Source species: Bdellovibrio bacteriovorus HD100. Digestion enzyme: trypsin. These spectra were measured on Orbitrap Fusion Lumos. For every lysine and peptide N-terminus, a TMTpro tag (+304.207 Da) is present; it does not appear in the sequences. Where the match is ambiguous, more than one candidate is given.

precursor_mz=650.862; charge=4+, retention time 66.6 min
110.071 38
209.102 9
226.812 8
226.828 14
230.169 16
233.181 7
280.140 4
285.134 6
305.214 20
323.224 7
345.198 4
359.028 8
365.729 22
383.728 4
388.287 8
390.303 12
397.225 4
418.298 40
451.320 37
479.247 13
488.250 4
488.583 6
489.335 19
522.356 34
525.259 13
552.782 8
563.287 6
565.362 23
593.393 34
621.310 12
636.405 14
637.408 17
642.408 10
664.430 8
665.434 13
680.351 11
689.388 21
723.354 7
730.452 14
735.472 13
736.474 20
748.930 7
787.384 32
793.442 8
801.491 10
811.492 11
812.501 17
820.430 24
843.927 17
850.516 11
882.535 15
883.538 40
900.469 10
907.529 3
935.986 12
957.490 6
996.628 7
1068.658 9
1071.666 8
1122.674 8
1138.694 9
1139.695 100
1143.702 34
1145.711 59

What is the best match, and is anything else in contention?
ANAGAMHFHFGQLIAHAAK (confidence 99%)

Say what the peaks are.
451.320 = y1 +K | 522.356 = y2 +A | 593.393 = y3 +A | 730.452 = y4 +H | 365.729 = y4 2+ | 801.491 = y5 +A | 748.930 = y11 2+ | 689.388 = b5 | 820.430 = b6 +M | 957.490 = b7 +H | 479.247 = b7 2+ | 552.782 = b8 2+ +F | 621.310 = b9 2+ +H | 723.354 = b11 2+ +FG | 787.384 = b12 2+ +Q | 525.259 = b12 3+ | 843.927 = b13 2+ +L | 900.469 = b14 2+ +I | 935.986 = b15 2+ +A | 1138.694 = y8-NH3 | 280.140 = internal AHA | 110.071 = Imm-H | 305.214 = intact tag

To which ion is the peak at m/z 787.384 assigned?
m/z: 787.384 | Ion: b12 2+ | Description: the first 12 residues (ANAGAMHFHFGQ), charge 2+

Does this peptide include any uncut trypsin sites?
It has none.

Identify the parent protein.
Fumarylacetoacetate hydrolase family protein (Bd0294, Q6MR07), residues 233 to 251.

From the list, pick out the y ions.
y1, y2, y3, y4, y5 and y11.